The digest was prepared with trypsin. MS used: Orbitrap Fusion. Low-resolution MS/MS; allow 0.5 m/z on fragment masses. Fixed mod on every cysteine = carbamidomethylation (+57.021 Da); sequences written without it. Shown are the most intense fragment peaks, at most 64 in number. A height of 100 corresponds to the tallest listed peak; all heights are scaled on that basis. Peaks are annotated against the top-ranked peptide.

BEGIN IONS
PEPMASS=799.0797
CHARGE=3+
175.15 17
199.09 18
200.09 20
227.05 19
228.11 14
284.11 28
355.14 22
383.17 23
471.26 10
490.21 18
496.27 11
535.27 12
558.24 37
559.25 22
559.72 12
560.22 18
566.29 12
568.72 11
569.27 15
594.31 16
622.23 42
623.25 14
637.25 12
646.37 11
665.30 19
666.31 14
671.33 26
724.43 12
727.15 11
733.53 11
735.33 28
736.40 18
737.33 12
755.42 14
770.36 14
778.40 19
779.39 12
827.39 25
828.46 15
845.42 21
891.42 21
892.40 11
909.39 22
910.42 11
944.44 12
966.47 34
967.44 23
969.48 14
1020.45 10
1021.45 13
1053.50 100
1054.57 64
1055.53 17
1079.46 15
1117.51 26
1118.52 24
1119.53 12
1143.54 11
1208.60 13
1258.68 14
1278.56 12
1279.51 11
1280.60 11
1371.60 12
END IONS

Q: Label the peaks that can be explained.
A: y1 at 175.15, y5 at 535.27, y6 at 622.23, y7 at 735.33, y9 at 891.42, y10 at 1020.45, y11 at 1117.51, b6 at 594.31, b7 at 665.30, b8 at 778.40, b9 at 909.39, b11 at 1079.46, b12 2+ at 569.27, b14 at 1278.56, a6 at 566.29, a7 at 637.25, b12-H2O 2+ or y11 2+ at 559.72, b10 or b21 2+ at 966.47, y6 iso1 at 623.25, b8 iso1 at 779.39, b9 iso1 at 910.42, b14 iso1 at 1279.51

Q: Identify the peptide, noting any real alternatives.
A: AGTNIHALMGIGAAPEGVISAAAM(ox)R 99%

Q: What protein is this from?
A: D-fructose 1,6-bisphosphatase class 2/sedoheptulose 1,7-bisphosphatase (Tery_0948, Q117I5), residues 210 to 234.

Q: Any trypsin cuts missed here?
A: No missed sites.

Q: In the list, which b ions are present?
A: b6, b7, b8, b9, b11, b12 and b14.

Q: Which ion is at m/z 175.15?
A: The signal at m/z 175.15 corresponds to y1, namely the last residue (R), charge 1+.